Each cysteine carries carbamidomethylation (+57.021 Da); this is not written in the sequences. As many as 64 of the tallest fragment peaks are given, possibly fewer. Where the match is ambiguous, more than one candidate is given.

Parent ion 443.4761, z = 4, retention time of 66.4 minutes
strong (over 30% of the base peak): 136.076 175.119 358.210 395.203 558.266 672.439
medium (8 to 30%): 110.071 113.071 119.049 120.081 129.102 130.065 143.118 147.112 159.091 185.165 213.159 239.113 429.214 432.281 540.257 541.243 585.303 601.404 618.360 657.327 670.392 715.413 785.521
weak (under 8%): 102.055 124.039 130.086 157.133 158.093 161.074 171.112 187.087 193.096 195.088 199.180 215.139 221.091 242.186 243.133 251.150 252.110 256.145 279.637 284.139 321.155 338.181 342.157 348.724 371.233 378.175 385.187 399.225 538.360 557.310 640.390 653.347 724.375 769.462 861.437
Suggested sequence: VGM(+15.99)EINHLHALFMSR [90%]
Modifications: oxidation on M3
Formula: C77H123N23O21S2
Calculated mass: 1769.8705 Da
Explained intensity: 15%
Cleavages seen: 5 of 14
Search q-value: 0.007
Protein match: SEC23-interacting protein (SEC23IP, Q9Y6Y8)
Location: 555-569
Organism: Homo sapiens
Measured neutral mass: 1769.875 Da
Interpreted peaks:
y1	175.119
y4	540.257
y5	653.347
y6	724.375
y7	861.437
y1-NH3	158.093
a2	129.102
imm(E)	102.055
imm(H)	110.071
imm(F)	120.081

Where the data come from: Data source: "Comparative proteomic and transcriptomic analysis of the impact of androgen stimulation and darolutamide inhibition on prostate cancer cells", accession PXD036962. Sample organism: Homo sapiens. Conditions of this sample: strain: VCaP; material: prostate cancer cell line. The protease here was trypsin. MS/MS on Q Exactive Plus, fragmentation by HCD.